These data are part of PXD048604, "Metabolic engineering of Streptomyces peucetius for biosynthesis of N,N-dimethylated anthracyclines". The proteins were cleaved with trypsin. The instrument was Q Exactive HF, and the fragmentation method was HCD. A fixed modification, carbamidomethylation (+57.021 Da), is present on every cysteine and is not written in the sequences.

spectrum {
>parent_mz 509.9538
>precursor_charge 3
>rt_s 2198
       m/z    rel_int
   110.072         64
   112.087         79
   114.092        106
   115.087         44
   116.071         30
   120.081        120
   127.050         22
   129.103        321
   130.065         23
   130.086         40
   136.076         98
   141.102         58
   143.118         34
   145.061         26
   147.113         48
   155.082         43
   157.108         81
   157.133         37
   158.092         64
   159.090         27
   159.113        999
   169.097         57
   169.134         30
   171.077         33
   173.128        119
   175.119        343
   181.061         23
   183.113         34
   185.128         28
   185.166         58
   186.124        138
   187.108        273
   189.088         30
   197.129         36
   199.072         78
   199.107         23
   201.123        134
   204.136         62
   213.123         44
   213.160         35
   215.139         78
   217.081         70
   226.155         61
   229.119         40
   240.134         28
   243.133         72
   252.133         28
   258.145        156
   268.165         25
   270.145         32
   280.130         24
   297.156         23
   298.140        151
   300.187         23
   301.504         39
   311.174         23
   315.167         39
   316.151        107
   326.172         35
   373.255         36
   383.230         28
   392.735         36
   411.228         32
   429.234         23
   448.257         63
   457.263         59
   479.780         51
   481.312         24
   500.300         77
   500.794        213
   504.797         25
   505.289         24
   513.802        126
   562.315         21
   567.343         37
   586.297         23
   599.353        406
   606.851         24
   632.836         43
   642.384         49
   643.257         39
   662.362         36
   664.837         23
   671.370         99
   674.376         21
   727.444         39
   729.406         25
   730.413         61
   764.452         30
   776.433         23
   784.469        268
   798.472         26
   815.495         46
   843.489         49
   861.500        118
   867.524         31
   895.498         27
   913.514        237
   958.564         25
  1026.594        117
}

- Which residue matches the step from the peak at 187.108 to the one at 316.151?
  Here the gap is 129.043, a match for glutamate (E) with its residue mass of 129.043.

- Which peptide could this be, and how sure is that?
  SVESVIEGKPEVVR 0.99

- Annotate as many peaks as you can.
  112.087 → immonium R-NH3
157.108 → y1-H2O
158.092 → y1-NH3
159.113 → a2
169.097 → b2-H2O
175.119 → y1
185.166 → internal VI-CO
186.124 → internal GK
187.108 → b2
189.088 → internal ES-CO
199.072 → internal ES-H2O
201.123 → internal VE-CO
213.160 → internal VI
215.139 → internal IE-CO
217.081 → internal ES
226.155 → internal KP
229.119 → internal VE
243.133 → internal IE
297.156 → internal EGK-H2O
298.140 → b3-H2O
315.167 → internal EGK
316.151 → b3
326.172 → internal PEV
373.255 → y3
392.735 → y7^2
429.234 → internal ESVI
448.257 → y8-H2O^2
457.263 → y8^2
504.797 → y9-H2O^2
505.289 → y9-NH3^2
513.802 → y9^2
599.353 → y5
606.851 → y11^2
662.362 → y12-H2O^2
671.370 → y12^2
727.444 → y6
784.469 → y7
895.498 → y8-H2O
913.514 → y8
1026.594 → y9

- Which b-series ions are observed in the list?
  b2 and b3.

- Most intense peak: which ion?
  Ion: a2. m/z: 159.113. Corresponds to the first 2 residues (SV), charge 1+, minus CO.